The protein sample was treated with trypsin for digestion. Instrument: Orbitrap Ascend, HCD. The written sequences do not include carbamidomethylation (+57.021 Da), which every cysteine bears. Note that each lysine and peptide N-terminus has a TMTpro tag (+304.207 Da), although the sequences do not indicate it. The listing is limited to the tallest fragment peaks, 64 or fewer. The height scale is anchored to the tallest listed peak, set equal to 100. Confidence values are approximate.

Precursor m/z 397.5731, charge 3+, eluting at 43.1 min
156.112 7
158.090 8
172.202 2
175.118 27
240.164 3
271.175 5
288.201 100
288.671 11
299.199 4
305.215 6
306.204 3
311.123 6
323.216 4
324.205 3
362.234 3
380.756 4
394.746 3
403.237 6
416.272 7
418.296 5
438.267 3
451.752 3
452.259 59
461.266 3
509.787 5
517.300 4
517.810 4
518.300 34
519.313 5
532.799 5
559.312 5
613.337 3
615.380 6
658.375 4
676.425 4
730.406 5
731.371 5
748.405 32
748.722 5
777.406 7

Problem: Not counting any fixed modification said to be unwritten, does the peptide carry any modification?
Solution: Nope.

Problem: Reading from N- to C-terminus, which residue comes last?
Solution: R, that is, arginine.

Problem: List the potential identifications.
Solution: RDVLDLR 0.95

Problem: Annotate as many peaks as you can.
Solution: 158.090 -> y1-NH3 | 175.118 -> y1 | 271.175 -> y2-NH3 | 288.201 -> y2 | 288.671 -> b2++ | 305.215 -> cleaved tag | 394.746 -> b4++ | 403.237 -> y3 | 452.259 -> b5++ | 559.312 -> b2-NH3 | 615.380 -> y5 | 658.375 -> b3-NH3 | 730.406 -> y6

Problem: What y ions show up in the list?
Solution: y1, y2, y3, y5 and y6.